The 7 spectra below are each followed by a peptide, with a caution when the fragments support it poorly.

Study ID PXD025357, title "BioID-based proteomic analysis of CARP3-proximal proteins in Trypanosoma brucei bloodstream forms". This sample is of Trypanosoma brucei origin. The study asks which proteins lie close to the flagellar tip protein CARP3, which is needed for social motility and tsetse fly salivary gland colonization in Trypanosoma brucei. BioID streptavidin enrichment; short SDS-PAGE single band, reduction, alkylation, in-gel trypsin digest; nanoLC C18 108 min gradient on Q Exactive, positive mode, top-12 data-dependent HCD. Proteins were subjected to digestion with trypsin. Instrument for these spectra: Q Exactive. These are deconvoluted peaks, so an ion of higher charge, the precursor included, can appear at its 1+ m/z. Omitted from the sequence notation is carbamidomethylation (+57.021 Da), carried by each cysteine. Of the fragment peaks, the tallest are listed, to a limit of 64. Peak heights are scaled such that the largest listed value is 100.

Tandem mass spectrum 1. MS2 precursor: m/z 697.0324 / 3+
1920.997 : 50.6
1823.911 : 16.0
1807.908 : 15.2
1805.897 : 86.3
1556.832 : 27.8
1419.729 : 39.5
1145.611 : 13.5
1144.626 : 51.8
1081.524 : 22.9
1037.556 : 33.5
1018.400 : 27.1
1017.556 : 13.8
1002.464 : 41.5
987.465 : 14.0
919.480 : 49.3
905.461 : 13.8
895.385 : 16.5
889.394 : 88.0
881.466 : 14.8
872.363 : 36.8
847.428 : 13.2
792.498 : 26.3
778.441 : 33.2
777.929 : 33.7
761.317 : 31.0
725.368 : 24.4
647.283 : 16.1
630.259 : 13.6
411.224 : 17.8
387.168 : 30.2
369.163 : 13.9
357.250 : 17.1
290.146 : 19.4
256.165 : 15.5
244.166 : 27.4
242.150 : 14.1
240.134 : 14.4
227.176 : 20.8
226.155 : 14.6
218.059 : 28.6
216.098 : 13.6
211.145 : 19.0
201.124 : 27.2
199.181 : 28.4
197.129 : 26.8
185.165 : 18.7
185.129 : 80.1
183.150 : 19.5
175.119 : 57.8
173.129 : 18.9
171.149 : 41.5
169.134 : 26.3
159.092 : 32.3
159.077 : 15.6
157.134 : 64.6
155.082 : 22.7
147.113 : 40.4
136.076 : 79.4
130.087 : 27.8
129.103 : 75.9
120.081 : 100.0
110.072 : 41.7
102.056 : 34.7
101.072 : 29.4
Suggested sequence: AIVPGMTPLQYACSVEKPK [0.90]
Peak labels:
| m/z | ion |
|---|---|
| 101.072 | imm Q |
| 102.056 | imm E |
| 129.103 | y1-H2O |
| 130.087 | y1-NH3 |
| 136.076 | imm Y |
| 147.113 | y1 |
| 157.134 | a2 |
| 185.129 | b2 |
| 226.155 | y2-H2O |
| 242.150 | y4-H2O(2+) |
| 244.166 | y2 |
| 387.168 | int(PGMT) |
| 847.428 | y7 |
| 1081.524 | y9 |
| 1419.729 | y12 |
| 1805.897 | y16 |

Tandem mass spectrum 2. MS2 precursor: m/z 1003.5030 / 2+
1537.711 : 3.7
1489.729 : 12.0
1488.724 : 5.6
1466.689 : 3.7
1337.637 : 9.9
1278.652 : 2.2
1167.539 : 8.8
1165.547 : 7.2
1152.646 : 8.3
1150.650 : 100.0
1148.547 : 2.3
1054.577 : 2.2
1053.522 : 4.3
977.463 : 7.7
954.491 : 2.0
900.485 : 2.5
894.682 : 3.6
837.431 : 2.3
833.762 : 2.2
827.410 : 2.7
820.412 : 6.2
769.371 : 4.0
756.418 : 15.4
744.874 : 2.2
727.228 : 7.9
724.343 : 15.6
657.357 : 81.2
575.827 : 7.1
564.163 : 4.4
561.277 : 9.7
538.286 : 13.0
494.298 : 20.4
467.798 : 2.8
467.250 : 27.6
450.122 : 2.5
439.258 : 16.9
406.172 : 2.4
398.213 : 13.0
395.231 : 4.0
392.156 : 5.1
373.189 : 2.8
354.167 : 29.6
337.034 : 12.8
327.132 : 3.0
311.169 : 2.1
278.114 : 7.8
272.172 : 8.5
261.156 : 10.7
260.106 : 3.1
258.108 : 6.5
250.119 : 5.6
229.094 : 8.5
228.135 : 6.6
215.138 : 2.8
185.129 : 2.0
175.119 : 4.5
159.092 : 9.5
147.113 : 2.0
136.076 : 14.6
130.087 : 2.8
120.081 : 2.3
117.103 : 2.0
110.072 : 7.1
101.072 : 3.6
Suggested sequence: VCIVYEDGAVILGGVDGNR [0.60]
Peak labels:
| m/z | ion |
|---|---|
| 136.076 | imm Y |
| 175.119 | y1 |
| 260.106 | b2 |
| 373.189 | b3 |
| 900.485 | y9 |

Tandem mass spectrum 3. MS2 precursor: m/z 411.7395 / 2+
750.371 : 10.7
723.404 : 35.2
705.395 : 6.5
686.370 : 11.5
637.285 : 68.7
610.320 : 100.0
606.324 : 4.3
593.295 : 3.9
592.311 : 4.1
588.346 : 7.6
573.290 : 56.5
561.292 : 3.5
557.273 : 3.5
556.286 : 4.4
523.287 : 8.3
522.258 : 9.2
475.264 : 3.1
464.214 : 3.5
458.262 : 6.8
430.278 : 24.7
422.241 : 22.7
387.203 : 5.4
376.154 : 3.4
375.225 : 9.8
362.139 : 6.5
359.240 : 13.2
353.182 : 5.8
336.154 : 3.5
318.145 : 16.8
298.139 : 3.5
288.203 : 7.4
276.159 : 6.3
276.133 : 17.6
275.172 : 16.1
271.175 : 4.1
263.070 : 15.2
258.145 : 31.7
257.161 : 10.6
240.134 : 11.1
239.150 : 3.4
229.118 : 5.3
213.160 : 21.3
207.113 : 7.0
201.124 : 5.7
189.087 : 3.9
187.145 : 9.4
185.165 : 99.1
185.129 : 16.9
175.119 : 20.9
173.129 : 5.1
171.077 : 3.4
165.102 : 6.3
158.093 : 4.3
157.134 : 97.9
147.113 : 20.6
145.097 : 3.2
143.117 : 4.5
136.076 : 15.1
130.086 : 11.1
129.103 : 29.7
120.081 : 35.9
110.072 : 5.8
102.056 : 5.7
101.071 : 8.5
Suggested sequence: VLSTFQK [0.99]
Peak labels:
| m/z | ion |
|---|---|
| 101.071 | imm Q |
| 120.081 | imm F |
| 129.103 | y1-H2O |
| 130.086 | y1-NH3 |
| 147.113 | y1 |
| 171.077 | int(ST-H2O) |
| 173.129 | int(LS-CO) |
| 185.165 | a2 |
| 189.087 | int(ST) |
| 201.124 | int(LS) |
| 213.160 | b2 |
| 257.161 | y2-H2O |
| 258.145 | y2-NH3 |
| 275.172 | y2 |
| 276.133 | int(FQ) |
| 318.145 | int(STF-H2O) |
| 336.154 | int(STF) |
| 422.241 | y3 |
| 464.214 | int(STFQ) |
| 523.287 | y4 |
| 592.311 | y5-H2O |
| 593.295 | y5-NH3 |
| 610.320 | y5 |
| 705.395 | y6-H2O |
| 723.404 | y6 |

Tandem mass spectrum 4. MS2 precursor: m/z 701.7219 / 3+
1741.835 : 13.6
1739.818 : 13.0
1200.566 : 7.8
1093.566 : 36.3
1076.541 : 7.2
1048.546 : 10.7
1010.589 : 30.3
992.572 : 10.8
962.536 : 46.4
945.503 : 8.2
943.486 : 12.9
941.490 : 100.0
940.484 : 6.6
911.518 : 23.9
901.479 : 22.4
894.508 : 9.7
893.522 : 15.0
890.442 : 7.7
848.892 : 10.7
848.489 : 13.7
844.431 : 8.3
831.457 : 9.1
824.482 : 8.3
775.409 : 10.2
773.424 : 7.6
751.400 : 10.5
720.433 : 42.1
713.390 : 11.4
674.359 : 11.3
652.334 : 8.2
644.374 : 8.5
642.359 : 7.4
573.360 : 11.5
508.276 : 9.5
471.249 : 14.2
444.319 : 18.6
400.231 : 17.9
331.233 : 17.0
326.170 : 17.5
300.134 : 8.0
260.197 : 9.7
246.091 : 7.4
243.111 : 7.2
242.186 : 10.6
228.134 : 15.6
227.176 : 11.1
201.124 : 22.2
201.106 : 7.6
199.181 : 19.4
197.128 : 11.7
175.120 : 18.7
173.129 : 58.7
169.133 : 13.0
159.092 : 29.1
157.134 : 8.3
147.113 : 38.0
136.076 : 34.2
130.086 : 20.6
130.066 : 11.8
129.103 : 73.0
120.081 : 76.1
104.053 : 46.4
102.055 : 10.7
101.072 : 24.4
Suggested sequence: KIPVESLGSVMNQFEIAIK [0.99]
Peak labels:
| m/z | ion |
|---|---|
| 101.072 | imm Q |
| 102.055 | imm E |
| 104.053 | imm M |
| 120.081 | imm F |
| 129.103 | y1-H2O |
| 130.086 | y1-NH3 |
| 147.113 | y1 |
| 169.133 | int(PV-CO) |
| 173.129 | int(SL-CO) |
| 197.128 | int(PV) |
| 201.124 | int(SL) |
| 242.186 | b2 |
| 243.111 | int(NQ) |
| 246.091 | int(MN) |
| 260.197 | y2 |
| 326.170 | int(PVE) |
| 331.233 | y3 |
| 444.319 | y4 |
| 573.360 | y5 |
| 720.433 | y6 |
| 824.482 | b8 |
| 831.457 | y7-NH3 |
| 848.489 | y7 |
| 893.522 | b9-H2O |
| 911.518 | b9 |
| 945.503 | y8-NH3 |
| 962.536 | y8 |
| 992.572 | b10-H2O |
| 1010.589 | b10 |
| 1076.541 | y9-NH3 |
| 1093.566 | y9 |

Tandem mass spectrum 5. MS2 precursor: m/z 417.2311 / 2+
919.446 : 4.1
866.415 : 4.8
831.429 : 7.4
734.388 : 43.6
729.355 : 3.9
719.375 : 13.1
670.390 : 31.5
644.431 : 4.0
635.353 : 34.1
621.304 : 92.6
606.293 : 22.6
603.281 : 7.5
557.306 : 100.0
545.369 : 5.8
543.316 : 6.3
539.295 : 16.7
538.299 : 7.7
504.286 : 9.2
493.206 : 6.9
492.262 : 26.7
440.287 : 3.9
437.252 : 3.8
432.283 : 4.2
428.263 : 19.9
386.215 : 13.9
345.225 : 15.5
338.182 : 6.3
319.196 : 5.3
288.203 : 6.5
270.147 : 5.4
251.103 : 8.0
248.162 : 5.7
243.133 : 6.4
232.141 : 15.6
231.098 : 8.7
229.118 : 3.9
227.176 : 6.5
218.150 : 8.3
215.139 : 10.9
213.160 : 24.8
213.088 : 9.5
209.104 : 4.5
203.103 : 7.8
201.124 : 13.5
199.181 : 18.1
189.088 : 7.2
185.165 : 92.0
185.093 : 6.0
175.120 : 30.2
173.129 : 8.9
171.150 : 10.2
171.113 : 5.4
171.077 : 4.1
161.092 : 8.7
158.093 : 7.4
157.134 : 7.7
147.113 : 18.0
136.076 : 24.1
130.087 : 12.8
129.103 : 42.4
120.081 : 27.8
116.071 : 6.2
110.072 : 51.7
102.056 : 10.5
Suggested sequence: VLEM(+15.99)LGR [0.99]
Peak labels:
| m/z | ion |
|---|---|
| 102.056 | imm E |
| 158.093 | y1-NH3 |
| 175.120 | y1 |
| 185.165 | a2 |
| 213.160 | b2 |
| 232.141 | y2 |
| 345.225 | y3 |
| 428.263 | y4-CH4SO |
| 492.262 | y4 |
| 557.306 | y5-CH4SO |
| 621.304 | y5 |
| 670.390 | y6-CH4SO |
| 734.388 | y6 |

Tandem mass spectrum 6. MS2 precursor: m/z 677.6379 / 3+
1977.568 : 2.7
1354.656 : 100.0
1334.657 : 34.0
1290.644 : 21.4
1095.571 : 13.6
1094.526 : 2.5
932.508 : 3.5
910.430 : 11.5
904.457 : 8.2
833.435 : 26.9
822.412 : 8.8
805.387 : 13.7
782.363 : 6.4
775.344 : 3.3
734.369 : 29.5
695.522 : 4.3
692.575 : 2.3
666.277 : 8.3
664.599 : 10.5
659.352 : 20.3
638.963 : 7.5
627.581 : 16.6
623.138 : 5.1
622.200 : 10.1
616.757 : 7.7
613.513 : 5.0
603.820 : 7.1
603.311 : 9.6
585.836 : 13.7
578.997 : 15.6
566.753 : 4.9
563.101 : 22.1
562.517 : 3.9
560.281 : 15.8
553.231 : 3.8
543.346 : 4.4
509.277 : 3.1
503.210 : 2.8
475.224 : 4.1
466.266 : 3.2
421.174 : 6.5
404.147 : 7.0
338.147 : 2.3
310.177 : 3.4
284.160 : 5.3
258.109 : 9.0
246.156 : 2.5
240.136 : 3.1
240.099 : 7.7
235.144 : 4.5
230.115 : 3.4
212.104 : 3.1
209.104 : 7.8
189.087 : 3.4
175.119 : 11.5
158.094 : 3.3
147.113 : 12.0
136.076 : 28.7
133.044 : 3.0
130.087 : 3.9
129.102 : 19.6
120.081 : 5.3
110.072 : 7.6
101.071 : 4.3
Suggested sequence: EKVDSESVSCGANSDGVYK [0.90]
Peak labels:
| m/z | ion |
|---|---|
| 129.102 | y1-H2O |
| 130.087 | y1-NH3 |
| 133.044 | imm C(cam) |
| 136.076 | imm Y |
| 147.113 | y1 |
| 240.136 | b2-H2O |
| 310.177 | y2 |
| 466.266 | y4 |
| 616.757 | b12-NH3(2+) |
| 775.344 | b7 |
| 782.363 | y7 |
| 910.430 | y9 |

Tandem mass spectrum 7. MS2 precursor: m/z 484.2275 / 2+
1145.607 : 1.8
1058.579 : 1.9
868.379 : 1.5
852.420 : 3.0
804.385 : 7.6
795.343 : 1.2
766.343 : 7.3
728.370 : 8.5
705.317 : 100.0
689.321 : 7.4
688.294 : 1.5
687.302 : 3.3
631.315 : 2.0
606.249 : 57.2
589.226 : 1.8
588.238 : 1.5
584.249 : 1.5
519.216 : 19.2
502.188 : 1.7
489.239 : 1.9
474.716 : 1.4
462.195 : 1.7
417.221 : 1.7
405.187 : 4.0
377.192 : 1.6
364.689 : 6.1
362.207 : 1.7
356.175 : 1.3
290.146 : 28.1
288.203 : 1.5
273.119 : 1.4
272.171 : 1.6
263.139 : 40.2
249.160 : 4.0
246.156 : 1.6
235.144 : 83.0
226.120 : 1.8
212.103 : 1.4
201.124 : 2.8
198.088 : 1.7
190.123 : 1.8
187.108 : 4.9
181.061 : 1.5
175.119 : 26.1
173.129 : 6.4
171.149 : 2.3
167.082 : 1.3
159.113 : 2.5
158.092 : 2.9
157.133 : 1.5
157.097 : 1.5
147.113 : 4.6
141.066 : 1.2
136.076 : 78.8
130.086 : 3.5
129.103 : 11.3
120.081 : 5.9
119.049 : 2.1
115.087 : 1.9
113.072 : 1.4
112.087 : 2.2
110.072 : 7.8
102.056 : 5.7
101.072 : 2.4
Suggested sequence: YVVSGGDDR [0.99]
Peak labels:
| m/z | ion |
|---|---|
| 112.087 | imm R-NH3 |
| 136.076 | imm Y |
| 158.092 | y1-NH3 |
| 159.113 | int(VS-CO) |
| 175.119 | y1 |
| 187.108 | int(VS) |
| 235.144 | a2 |
| 263.139 | b2 |
| 273.119 | y2-NH3 |
| 290.146 | y2 |
| 362.207 | b3 |
| 462.195 | y4 |
| 502.188 | y5-NH3 |
| 519.216 | y5 |
| 588.238 | y6-H2O |
| 589.226 | y6-NH3 |
| 606.249 | y6 |
| 687.302 | y7-H2O |
| 688.294 | y7-NH3 |
| 705.317 | y7 |
| 804.385 | y8 |